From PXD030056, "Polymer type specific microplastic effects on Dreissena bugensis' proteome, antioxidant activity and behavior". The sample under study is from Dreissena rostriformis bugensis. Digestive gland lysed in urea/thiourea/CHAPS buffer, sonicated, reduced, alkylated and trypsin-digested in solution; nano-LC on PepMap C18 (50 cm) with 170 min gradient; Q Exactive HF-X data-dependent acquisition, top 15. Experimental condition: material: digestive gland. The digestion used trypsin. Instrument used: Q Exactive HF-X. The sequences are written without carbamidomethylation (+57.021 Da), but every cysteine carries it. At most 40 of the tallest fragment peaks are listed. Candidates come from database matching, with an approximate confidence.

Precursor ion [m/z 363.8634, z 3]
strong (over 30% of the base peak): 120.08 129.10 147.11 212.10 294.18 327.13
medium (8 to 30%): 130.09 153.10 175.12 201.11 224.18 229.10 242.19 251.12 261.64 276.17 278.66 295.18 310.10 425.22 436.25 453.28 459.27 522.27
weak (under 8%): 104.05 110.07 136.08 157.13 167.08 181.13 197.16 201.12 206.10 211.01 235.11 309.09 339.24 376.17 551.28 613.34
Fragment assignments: y1 = 147.11, y2 = 294.18, y3 = 425.22, y4 = 522.27, y4(2+) = 261.64, b2 = 242.19, b3 = 339.24, b4 = 453.28, y1-H2O = 129.10, y1-NH3 = 130.09, y2-H2O = 276.17, b2-H2O = 224.18, b4-NH3 = 436.25, b5-NH3 = 551.28, PM-CO internal = 201.11, PN internal = 212.10, PM internal = 229.10, PND internal = 327.13, PMF internal = 376.17, immonium M = 104.05, immonium F = 120.08
Best candidate: KLPNDPMFK
ID confidence: 0.99
Close rivals: nothing close
Calculated monoisotopic mass: 1088.5689 Da
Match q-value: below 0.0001
Observed mass: 1088.568 Da
Residues whose order the peaks leave open: K1-L2